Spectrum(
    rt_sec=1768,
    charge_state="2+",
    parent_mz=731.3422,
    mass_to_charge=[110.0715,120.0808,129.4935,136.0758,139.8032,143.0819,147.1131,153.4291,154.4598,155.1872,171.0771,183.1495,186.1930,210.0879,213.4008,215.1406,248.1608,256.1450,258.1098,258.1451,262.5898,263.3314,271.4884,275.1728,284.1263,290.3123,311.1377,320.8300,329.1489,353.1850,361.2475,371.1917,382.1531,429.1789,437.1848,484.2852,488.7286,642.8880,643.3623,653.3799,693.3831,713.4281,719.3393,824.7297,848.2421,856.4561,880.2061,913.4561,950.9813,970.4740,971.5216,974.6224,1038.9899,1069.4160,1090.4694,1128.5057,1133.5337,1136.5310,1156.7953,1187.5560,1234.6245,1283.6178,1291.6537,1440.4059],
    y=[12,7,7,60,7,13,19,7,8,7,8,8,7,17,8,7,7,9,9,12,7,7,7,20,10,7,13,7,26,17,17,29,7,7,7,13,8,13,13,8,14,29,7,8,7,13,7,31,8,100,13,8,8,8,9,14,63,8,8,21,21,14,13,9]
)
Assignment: (+42.01)-QGTYGGYFRDQK 99%
Modifications: acetylation on the N-terminus
Molecular formula: C65H92N18O21
Bond coverage: 6 of 11
Peak assignments: 120.0808 [immonium F] | 136.0758 [immonium Y] | 143.0819 [a1] | 147.1131 [y1] | 171.0771 [b1] | 210.0879 [b2-H2O] | 258.1451 [y2-NH3] | 275.1728 [y2] | 311.1377 [b3-H2O] | 329.1489 [b3] | 913.4561 [y7] | 970.4740 [y8] | 1133.5337 [y9]

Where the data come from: The sample comes from Homo sapiens. The proteins were cleaved with trypsin. Precursor fragmentation: HCD.